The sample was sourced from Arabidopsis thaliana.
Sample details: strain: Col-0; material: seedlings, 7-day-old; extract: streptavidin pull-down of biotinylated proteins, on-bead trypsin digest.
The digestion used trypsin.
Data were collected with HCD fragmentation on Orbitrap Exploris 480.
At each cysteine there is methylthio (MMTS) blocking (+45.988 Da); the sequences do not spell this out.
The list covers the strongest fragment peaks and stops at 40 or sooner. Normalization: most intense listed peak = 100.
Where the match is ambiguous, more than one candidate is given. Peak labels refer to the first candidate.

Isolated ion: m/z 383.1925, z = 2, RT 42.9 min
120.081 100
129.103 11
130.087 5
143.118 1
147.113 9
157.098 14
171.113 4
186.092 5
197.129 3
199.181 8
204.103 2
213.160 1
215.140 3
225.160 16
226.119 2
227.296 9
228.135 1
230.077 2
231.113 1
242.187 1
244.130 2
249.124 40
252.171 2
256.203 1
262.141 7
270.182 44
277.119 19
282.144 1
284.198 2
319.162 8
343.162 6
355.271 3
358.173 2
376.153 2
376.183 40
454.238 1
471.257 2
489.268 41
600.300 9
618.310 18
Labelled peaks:
m/z 147.113: y1 +K
m/z 262.141: y2 +D
m/z 319.162: y3 +G
m/z 376.183: y4 +G
m/z 489.268: y5 +I
m/z 618.310: y6 +E
m/z 277.119: b2 +FE
m/z 129.103: y1-H2O
m/z 130.087: y1-NH3
m/z 244.130: y2-H2O
m/z 358.173: y4-H2O
m/z 471.257: y5-H2O
m/z 600.300: y6-H2O
m/z 249.124: a2
m/z 143.118: int. IG-CO
m/z 171.113: int. IG
m/z 228.135: int. IGG
m/z 230.077: int. GGD
m/z 343.162: int. IGGD
m/z 120.081: imm F
Putative peptide: FEIGGDK - 99%
Calculated monoisotopic mass: 764.3705 Da
Matched intensity: 73%
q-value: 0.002
Source protein: Large ribosomal subunit protein eL42z/eL42y (RPL36AA, O23290)
Location: 91-97
Measured neutral mass: 764.370 Da
Order not shown by the fragments: none